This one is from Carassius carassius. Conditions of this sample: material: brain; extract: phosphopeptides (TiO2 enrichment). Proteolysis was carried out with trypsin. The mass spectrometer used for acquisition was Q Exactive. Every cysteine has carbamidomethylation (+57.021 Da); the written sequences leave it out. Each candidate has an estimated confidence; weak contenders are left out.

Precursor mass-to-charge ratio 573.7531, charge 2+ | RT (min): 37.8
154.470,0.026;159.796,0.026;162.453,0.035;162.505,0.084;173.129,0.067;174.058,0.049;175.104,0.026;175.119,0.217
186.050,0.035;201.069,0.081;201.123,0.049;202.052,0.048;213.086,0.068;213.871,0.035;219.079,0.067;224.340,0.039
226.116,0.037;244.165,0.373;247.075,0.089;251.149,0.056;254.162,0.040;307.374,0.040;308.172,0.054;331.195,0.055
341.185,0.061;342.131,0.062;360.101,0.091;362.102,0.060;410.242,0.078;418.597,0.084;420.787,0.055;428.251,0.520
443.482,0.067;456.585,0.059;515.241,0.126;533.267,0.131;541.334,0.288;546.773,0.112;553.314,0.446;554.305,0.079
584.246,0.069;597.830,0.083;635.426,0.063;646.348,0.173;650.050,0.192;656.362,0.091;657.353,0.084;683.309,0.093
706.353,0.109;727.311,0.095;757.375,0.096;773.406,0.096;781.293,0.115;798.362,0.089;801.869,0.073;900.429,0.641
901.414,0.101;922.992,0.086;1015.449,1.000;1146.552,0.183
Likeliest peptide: MDDEDIPSPK - 0.99
PTMs: none | Chemical formula: C47H75N11O20S | Calculated mass: 1145.4911 Da | Intensity explained: 44% | Order not fixed by the main ion series: P9-K10
Explained peaks:
154.470,0.026 <?>;159.796,0.026 <?>;162.453,0.035 <?>;162.505,0.084 <?>;173.129,0.067 <?>;174.058,0.049 <?>;175.104,0.026 <?>;175.119,0.217 <?>
186.050,0.035 <?>;201.069,0.081 <?>;201.123,0.049 <?>;202.052,0.048 <?>;213.086,0.068 <?>;213.871,0.035 <?>;219.079,0.067 <a2+>;224.340,0.039 <?>
226.116,0.037 <?>;244.165,0.373 <y2+>;247.075,0.089 <b2+>;251.149,0.056 <?>;254.162,0.040 <?>;307.374,0.040 <?>;308.172,0.054 <?>;331.195,0.055 <y3+>
341.185,0.061 <?>;342.131,0.062 <?>;360.101,0.091 <internal DDE>;362.102,0.060 <b3+>;410.242,0.078 <y4-H2O+>;418.597,0.084 <?>;420.787,0.055 <?>;428.251,0.520 <y4+>
443.482,0.067 <?>;456.585,0.059 <?>;515.241,0.126 <?>;533.267,0.131 <?>;541.334,0.288 <y5+>;546.773,0.112 <?>;553.314,0.446 <?>;554.305,0.079 <?>
584.246,0.069 <?>;597.830,0.083 <?>;635.426,0.063 <?>;646.348,0.173 <?>;650.050,0.192 <?>;656.362,0.091 <y6+>;657.353,0.084 <?>;683.309,0.093 <?>
706.353,0.109 <?>;727.311,0.095 <?>;757.375,0.096 <?>;773.406,0.096 <?>;781.293,0.115 <?>;798.362,0.089 <?>;801.869,0.073 <?>;900.429,0.641 <y8+>
901.414,0.101 <?>;922.992,0.086 <?>;1015.449,1.000 <y9+>;1146.552,0.183 <?>